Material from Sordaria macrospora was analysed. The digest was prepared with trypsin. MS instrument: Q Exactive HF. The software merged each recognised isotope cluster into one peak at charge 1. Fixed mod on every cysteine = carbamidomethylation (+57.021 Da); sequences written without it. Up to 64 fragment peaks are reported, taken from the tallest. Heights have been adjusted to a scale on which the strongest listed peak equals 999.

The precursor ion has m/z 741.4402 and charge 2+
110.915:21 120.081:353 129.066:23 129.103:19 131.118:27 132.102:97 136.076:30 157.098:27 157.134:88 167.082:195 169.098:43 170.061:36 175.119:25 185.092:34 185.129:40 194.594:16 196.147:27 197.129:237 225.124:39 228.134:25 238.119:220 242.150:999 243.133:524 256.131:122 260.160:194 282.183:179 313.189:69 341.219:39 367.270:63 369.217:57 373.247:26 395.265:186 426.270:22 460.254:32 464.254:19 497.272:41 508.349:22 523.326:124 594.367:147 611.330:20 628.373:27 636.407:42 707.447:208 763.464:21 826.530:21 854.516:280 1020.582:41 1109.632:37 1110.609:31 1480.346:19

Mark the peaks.
120.081 imm. F, 132.102 y1, 157.098 int(PS-28), 157.134 int(AL-28), 167.082 int(PS-18), 169.098 int(PA), 185.092 int(PS), 185.129 int(AL), 238.119 int(PSA-18), 242.150 y2-18, 243.133 y2-17, 256.131 int(PSA), 260.160 y2, 282.183 b3, 313.189 int(LQA), 367.270 a4, 373.247 y3, 395.265 b4, 426.270 y4-18, 460.254 int(LQAF), 497.272 int(PSAIQ), 508.349 b5, 523.326 int(PALLQ), 594.367 int(PALLQA), 611.330 y6-17, 628.373 y6, 636.407 b6, 707.447 b7, 854.516 b8, 1020.582 b10-18, 1109.632 b11

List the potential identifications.
IPALLQAFPSAIQL
Reliability: almost certain

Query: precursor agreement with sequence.
m/z (calc) = 741.4400; error = +0.3 ppm.

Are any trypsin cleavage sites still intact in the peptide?
None were missed.

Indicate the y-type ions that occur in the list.
y1, y2, y3 and y6.